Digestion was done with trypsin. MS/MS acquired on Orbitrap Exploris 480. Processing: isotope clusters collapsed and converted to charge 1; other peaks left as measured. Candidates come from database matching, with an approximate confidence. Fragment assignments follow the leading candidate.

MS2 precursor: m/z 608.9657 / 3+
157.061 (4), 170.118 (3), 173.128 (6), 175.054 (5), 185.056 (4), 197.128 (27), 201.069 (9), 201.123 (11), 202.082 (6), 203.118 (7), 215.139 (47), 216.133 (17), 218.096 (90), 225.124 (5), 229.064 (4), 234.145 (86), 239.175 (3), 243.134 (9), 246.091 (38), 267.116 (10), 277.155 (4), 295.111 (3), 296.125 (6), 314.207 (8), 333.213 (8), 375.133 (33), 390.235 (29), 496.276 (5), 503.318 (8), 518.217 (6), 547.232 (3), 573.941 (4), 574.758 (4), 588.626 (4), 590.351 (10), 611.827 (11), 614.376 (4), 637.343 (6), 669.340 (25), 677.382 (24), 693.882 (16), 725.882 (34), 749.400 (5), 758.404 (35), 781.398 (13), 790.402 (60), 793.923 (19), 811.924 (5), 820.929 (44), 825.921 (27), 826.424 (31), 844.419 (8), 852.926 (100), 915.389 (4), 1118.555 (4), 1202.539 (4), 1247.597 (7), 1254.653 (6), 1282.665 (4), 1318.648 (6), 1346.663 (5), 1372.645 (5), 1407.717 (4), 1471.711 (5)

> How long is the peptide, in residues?
The peptide is 16 residues long.

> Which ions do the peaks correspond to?
234.145: y2 +SK, 333.213: y3 +V, 390.235: y4 +G, 503.318: y5 +L, 590.351: y6 +S, 677.382: y7 +S, 611.827: y11++, 669.340: y12++ +D, 725.882: y13++ +I, 790.402: y14++ +E, 825.921: y15++ +A, 246.091: b2 +C(+71.04)A, 375.133: b3 +E, 518.217: b8++, 574.758: b9++ +I, 216.133: y2-H2O, 637.343: y12-CH4SO++, 693.882: y13-CH4SO++, 758.404: y14-CH4SO++, 781.398: y14-H2O++, 793.923: y15-CH4SO++, 218.096: a2, 173.128: IS-CO internal, 201.123: IS internal, 215.139: EI-CO internal, 225.124: EI-H2O internal, 243.134: EI internal, 826.424: y15++ iso1

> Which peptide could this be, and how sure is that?
C(+71.04)AEIDREM(+15.99)ISSLGVSK, highly likely, 90%

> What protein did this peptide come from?
DNA repair protein RAD50 (RAD50, Q92878), residues 133 to 148.